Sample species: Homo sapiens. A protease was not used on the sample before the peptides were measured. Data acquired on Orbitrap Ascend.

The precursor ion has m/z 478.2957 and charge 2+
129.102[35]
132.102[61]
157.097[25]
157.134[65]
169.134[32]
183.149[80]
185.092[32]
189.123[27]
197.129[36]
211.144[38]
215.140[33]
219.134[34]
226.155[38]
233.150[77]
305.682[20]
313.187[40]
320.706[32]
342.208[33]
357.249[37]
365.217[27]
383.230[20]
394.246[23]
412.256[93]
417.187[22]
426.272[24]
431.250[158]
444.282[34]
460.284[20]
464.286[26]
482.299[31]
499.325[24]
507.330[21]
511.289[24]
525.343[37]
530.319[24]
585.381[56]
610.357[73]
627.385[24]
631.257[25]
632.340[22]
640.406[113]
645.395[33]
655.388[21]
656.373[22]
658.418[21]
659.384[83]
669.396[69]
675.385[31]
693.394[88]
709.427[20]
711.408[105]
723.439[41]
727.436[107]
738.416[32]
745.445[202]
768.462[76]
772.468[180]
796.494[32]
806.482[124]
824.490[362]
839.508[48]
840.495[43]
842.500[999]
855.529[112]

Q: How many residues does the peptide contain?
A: A total of 9 residues.

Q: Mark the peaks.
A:
* 842.500 = y(8)
* 824.490 = b(8)
* 745.445 = y(7)
* 431.250 = y(4)
* 806.482 = b(8)-H2O
* 640.406 = y(6)-H2O
* 727.436 = y(7)-H2O
* 412.256 = int(PSKV)
* 183.149 = a(2)
* 233.150 = y(2)
* 610.357 = int(PSKVPT)
* 132.102 = y(1)
* 723.439 = b(7)
* 313.187 = int(PSK)
* 211.144 = b(2)
* 525.343 = b(5)
* 197.129 = int(VP)
* 215.140 = y(2)-H2O
* 796.494 = a(8)
* 185.092 = int(PS)
* 169.134 = int(VP-CO)
* 320.706 = y(6)-H2O^2
* 157.097 = int(PS-CO)
* 426.272 = b(4)
* 530.319 = y(5)
* 658.418 = y(6)
* 507.330 = b(5)-H2O

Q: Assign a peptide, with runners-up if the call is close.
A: LPSKVPTTL [almost certain]

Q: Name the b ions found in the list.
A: b2, b4, b5, b7 and b8.

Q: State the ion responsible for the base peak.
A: m/z: 842.500 | Ion: y(8) | Description: the last 8 residues (PSKVPTTL), charge 1+